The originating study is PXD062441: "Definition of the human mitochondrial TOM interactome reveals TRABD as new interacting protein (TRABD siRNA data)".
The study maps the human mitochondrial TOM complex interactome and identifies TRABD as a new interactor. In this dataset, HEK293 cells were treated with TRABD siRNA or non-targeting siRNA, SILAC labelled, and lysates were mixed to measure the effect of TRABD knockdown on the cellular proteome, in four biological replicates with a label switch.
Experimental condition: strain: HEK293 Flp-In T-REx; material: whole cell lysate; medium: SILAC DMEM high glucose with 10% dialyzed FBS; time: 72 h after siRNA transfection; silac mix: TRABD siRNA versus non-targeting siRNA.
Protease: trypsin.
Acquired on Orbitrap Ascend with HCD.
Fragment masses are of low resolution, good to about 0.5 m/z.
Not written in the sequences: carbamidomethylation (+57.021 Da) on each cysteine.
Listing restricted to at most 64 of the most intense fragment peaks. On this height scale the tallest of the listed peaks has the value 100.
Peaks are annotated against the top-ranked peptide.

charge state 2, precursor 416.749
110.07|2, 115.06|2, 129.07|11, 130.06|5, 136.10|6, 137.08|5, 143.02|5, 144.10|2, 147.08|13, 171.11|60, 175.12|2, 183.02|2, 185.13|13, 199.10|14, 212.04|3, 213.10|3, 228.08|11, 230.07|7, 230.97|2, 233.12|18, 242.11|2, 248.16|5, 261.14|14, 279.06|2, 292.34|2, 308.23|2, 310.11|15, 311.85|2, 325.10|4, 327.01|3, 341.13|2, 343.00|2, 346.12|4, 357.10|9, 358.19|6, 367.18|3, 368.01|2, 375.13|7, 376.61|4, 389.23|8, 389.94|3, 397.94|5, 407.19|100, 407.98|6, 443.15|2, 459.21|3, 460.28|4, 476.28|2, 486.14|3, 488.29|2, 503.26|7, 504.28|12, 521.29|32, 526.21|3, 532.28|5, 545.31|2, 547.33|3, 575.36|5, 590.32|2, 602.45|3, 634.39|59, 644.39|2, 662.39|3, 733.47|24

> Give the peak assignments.
147.08: y1 +K, 407.19: y3 +FL, 504.28: y4 +P, 575.36: y5 +A, 662.39: y6 +S, 733.47: y7 +A, 171.11: b2 +VA, 129.07: y1-H2O, 389.23: y3-H2O, 644.39: y6-H2O, 143.02: a2, 230.07: a3, 545.31: a6

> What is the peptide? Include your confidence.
{"VASAPFLK": 0.95}

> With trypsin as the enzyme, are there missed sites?
None were missed.